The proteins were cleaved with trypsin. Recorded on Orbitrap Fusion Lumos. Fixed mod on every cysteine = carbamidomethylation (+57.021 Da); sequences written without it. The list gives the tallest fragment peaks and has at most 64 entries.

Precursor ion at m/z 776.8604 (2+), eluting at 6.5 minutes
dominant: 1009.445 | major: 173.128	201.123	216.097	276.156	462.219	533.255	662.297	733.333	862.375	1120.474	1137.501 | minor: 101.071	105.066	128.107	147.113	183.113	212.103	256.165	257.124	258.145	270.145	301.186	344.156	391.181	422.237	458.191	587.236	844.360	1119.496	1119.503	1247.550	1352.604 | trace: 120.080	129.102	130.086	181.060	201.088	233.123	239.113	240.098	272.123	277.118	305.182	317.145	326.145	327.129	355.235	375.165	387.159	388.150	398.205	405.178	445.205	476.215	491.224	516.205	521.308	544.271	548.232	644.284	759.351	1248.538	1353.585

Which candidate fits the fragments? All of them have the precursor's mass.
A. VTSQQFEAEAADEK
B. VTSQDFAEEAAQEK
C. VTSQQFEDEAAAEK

A

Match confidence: near certain, 99%
Fragment ions:
Q immonium: 101.071
F immonium: 120.080
y1-H2O+: 129.102
y1-NH3+: 130.086
y1+: 147.113
a2+: 173.128
b2-H2O+: 183.113
int(EA): 201.088
b2+: 201.123
int(SQ): 216.097
int(QQ): 257.124
y2-H2O+: 258.145
b3-H2O+: 270.145
int(AEA): 272.123
y2+: 276.156
int(FE): 277.118
int(TSQ): 317.145
int(SQQ-H2O): 326.145
int(SQQ): 344.156
y3+: 391.181
b4-H2O+: 398.205
int(QFE): 405.178
int(TSQQ): 445.205
y4+: 462.219
int(QFEA): 476.215
int(SQQF): 491.224
y5+: 533.255
b5+: 544.271
y6-H2O+: 644.284
y6+: 662.297
y7+: 733.333
y8-H2O+: 844.360
y8+: 862.375
y9+: 1009.445
y10-H2O+: 1119.496
y10-NH3+: 1120.474
y10+: 1137.501
y11-H2O+: 1247.550
y11-NH3+: 1248.538
y12+: 1352.604